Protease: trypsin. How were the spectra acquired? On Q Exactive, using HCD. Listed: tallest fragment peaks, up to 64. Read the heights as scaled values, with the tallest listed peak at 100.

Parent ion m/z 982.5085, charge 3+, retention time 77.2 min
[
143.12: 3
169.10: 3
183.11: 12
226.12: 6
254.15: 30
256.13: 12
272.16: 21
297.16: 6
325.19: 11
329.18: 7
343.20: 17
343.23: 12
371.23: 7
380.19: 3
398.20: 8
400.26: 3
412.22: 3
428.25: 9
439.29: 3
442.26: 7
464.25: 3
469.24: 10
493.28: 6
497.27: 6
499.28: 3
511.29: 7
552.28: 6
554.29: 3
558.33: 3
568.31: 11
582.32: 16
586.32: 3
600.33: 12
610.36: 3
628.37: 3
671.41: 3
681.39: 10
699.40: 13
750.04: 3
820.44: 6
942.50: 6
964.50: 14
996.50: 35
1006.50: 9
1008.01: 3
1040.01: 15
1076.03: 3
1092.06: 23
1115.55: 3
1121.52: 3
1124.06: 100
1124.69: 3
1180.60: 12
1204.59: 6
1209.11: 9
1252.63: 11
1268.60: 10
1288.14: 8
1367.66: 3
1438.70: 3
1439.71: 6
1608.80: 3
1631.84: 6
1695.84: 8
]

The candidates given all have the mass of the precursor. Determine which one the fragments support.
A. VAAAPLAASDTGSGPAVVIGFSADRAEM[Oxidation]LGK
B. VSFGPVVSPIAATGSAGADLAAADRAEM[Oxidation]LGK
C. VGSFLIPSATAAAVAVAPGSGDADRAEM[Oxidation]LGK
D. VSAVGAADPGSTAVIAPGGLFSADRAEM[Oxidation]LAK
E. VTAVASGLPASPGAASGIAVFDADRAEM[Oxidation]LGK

Answer: E
The matched b and y ions number 5 for A, 4 for B, 5 for C, 0 for D and 22 for E.

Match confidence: 0.99
Peak annotations: 1124.06 -> y(23)++; 996.50 -> y(20)++; 254.15 -> b(3)-H2O; 1092.06 -> y(23)-CH4SO++; 272.16 -> b(3); 343.20 -> int. TAVA; 1040.01 -> y(21)++; 964.50 -> y(20)-CH4SO++; 699.40 -> b(8); 183.11 -> b(2)-H2O; 256.13 -> int. PAS; 1180.60 -> y(24)++; 600.33 -> y(6)-CH4SO; 343.23 -> a(4); 568.31 -> b(7)-H2O; 1252.63 -> y(26)++; 681.39 -> b(8)-H2O; 1268.60 -> y(11); 1006.50 -> y(9); 1209.11 -> y(25)++; 1695.84 -> y(16); 1288.14 -> y(27)++; 511.29 -> b(6)-H2O; 329.18 -> int. AVAS; 442.26 -> b(5); 371.23 -> b(4); 226.12 -> int. PGA; 820.44 -> y(7); 297.16 -> y(5)++; 942.50 -> y(9)-CH4SO; 1631.84 -> y(16)-CH4SO; 1204.59 -> y(11)-CH4SO; 169.10 -> int. PA; 671.41 -> a(8); 1121.52 -> y(10); 1608.80 -> y(15); 400.26 -> y(4)-CH4SO; 1008.01 -> y(21)-CH4SO++; 586.32 -> b(7); 1115.55 -> y(23)-NH3++; 1438.70 -> y(13); 464.25 -> y(4); 1367.66 -> y(12); 558.33 -> a(7)